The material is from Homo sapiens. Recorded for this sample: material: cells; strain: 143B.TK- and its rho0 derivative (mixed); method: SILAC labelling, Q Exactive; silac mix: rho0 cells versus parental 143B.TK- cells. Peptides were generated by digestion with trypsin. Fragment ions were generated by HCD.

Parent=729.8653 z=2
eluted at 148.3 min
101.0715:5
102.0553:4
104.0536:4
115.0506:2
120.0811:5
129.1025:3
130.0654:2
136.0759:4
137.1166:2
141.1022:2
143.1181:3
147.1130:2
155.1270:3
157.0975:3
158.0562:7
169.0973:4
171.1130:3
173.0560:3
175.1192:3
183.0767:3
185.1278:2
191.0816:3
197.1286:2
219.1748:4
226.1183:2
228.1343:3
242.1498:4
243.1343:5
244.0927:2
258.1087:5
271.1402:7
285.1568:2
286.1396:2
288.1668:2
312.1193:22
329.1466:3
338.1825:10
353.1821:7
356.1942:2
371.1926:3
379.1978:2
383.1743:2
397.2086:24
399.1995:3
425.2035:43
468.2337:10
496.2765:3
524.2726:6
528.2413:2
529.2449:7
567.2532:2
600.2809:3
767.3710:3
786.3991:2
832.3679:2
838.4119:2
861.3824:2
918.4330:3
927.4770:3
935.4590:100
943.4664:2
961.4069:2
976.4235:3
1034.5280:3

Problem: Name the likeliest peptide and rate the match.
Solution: (pyro)-QAELVPATVNDYR (confidence 0.99)

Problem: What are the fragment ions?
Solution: {"y8": 935.46, "b4": 425.20, "a4": 397.21, "b3": 312.12, "y2": 338.18, "y8++": 468.23, "b5": 524.27, "imm(Q)": 101.07, "internal-EL": 243.13, "internal-PA": 169.10, "imm(E)": 102.06, "imm(Y)": 136.08, "a5": 496.28, "y1": 175.12, "y9": 1034.53, "y8-NH3": 918.43, "b2": 183.08, "y6": 767.37, "internal-VND": 329.15, "y7": 838.41, "internal-VP": 197.13, "y4": 567.25, "internal-PA-CO": 141.10}

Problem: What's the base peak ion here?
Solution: That's y8 at m/z 935.4590, in other words the last 8 residues (PATVNDYR), charge 1+.

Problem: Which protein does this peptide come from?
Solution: Small subunit processome component 20 homolog (UTP20, O75691), residues 681 to 693.